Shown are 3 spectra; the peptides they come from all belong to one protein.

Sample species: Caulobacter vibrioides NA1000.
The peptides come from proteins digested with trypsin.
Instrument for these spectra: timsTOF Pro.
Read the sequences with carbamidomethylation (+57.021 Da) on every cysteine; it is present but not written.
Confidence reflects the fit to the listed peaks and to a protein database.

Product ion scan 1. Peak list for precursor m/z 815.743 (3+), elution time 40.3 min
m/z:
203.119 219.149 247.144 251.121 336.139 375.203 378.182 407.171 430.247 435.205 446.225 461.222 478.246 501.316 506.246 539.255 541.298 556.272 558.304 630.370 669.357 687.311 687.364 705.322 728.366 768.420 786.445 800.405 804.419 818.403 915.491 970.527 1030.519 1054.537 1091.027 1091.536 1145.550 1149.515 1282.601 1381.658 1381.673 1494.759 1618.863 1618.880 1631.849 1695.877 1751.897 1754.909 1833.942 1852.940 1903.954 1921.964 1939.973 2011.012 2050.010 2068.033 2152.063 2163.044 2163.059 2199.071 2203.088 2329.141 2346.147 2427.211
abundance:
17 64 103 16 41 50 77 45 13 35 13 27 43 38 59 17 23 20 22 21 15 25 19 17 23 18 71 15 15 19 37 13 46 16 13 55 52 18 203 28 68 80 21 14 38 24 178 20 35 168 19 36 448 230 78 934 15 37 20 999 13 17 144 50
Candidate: VFMGASTGSLLVHDDEGVENVLR [99%]
Interpreted peaks:
a2+: 219.149
b2+: 247.144
internal FMG: 336.139
b3+: 378.182
b4+: 435.205
a5+: 478.246
y4+: 501.316
b5+: 506.246
y7+: 786.445
y14++: 804.419
y8+: 915.491
y9+: 1030.519
y21-H2O++: 1091.027
y21-NH3++: 1091.536
y10+: 1145.550
y11+: 1282.601
y12+: 1381.673
y13+: 1494.759
y16+: 1751.897
y17+: 1852.940
y18-H2O+: 1921.964
y18+: 1939.973
y19+: 2011.012
y20-H2O+: 2050.010
y20+: 2068.033
y21+: 2199.071
y22+: 2346.147

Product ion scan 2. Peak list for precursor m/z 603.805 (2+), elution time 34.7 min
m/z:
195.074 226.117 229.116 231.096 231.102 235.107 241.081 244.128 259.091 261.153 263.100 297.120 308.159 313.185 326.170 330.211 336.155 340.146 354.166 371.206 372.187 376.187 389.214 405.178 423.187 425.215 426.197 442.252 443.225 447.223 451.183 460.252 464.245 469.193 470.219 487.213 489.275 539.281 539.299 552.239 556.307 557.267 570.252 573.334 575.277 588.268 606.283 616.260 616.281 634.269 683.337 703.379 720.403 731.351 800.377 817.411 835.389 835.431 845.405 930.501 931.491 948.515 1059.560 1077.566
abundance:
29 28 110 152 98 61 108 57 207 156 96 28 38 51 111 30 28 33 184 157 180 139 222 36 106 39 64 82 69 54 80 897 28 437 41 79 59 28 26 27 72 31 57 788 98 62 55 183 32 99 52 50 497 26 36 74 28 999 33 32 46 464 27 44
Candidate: EEIDFLAQNK [99%]
Interpreted peaks:
internal ID: 229.116
a2+: 231.096
b2-H2O+: 241.081
y2-NH3+: 244.128
b2+: 259.091
y2+: 261.153
internal LAQ: 313.185
b3-H2O+: 354.166
y3-H2O+: 371.206
y3-NH3+: 372.187
internal IDF: 376.187
y3+: 389.214
y4-NH3+: 443.225
internal DFLA: 447.223
y4+: 460.252
b4-H2O+: 469.193
y9++: 539.281
y5-NH3+: 556.307
y5+: 573.334
b5-H2O+: 616.260
b5+: 634.269
y6-NH3+: 703.379
y6+: 720.403
b7-H2O+: 800.377
y7-H2O+: 817.411
y7+: 835.431
y8-H2O+: 930.501
y8-NH3+: 931.491
y8+: 948.515
y9-H2O+: 1059.560
y9+: 1077.566

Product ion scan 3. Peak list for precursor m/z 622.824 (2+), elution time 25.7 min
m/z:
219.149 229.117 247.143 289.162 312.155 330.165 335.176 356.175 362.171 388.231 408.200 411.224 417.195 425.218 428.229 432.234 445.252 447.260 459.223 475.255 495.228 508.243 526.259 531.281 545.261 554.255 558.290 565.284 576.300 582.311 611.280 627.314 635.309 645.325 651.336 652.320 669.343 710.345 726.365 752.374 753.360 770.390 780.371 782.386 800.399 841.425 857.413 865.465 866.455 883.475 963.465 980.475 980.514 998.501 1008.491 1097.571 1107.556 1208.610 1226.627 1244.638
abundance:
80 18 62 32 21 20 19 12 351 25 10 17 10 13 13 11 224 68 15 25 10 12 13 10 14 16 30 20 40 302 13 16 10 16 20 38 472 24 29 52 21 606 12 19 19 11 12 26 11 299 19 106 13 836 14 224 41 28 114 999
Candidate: FVDLTSHGVNR [99%]
Interpreted peaks:
a2+: 219.149
internal DL: 229.117
b2+: 247.143
y2+: 289.162
internal DLT-H2O: 312.155
internal DLT: 330.165
y6++: 335.176
b3+: 362.171
y3+: 388.231
internal HGVN: 408.200
internal DLTS: 417.195
y4-NH3+: 428.229
y4+: 445.252
a4+: 447.260
b4+: 475.255
b5-H2O+: 558.290
y5-NH3+: 565.284
b5+: 576.300
y5+: 582.311
b6-H2O+: 645.325
y6-H2O+: 651.336
y6-NH3+: 652.320
y6+: 669.343
y7-H2O+: 752.374
y7-NH3+: 753.360
y7+: 770.390
b7-H2O+: 782.386
b7+: 800.399
b8+: 857.413
y8-H2O+: 865.465
y8-NH3+: 866.455
y8+: 883.475
y9+: 998.501
y10+: 1097.571
precursor+: 1244.638

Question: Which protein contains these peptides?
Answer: Dihydroorotase (CCNA_00392, A0A0H3C5S1).

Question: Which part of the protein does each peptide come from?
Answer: VFMGASTGSLLVHDDEGVENVLR (150-172), EEIDFLAQNK (239-248), FVDLTSHGVNR (349-359).

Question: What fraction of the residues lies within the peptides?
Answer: Together they cover 44 out of 444 residues (10%).